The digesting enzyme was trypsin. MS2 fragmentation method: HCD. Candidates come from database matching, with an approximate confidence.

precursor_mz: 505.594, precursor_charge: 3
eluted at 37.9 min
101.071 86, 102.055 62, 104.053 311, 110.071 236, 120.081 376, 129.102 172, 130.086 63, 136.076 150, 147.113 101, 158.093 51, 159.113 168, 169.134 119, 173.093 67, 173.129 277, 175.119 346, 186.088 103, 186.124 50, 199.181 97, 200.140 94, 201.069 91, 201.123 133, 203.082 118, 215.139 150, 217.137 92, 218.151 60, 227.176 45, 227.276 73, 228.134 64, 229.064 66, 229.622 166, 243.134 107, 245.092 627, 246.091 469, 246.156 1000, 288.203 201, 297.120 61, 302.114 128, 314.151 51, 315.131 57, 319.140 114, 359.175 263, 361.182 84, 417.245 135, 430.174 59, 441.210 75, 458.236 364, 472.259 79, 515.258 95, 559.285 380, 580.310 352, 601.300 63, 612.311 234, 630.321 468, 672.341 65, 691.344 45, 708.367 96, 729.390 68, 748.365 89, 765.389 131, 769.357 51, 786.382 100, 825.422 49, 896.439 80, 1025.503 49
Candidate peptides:
#1 MNIIEANVATPDAR - 0.99
PTMs: none
Calculated monoisotopic mass: 1513.7559 Da
Precursor neutral mass: 1513.760 Da
Order taken from the database: M1-N2
Assignments: y1 = 175.119, y2 = 246.156, y3 = 361.182, y4 = 458.236, y4(2+) = 229.622, y5 = 559.285, y6 = 630.321, y7 = 729.390, b2 = 246.091, b3 = 359.175, b4 = 472.259, b5 = 601.300, b6 = 672.341, b7 = 786.382, y1-NH3 = 158.093, y4-NH3 = 441.210, y6-H2O = 612.311, y8-H2O = 825.422, y10-H2O = 1025.503, b2-NH3 = 229.064, b7-NH3 = 769.357, internal-AT = 173.093, internal-AN = 186.088, internal-II-CO = 199.181, internal-NI-CO = 200.140, internal-IE-CO = 215.139, internal-II = 227.176, internal-NI = 228.134, internal-IE = 243.134, internal-EAN-H2O = 297.120, internal-EAN = 315.131, imm E = 102.055, imm M = 104.053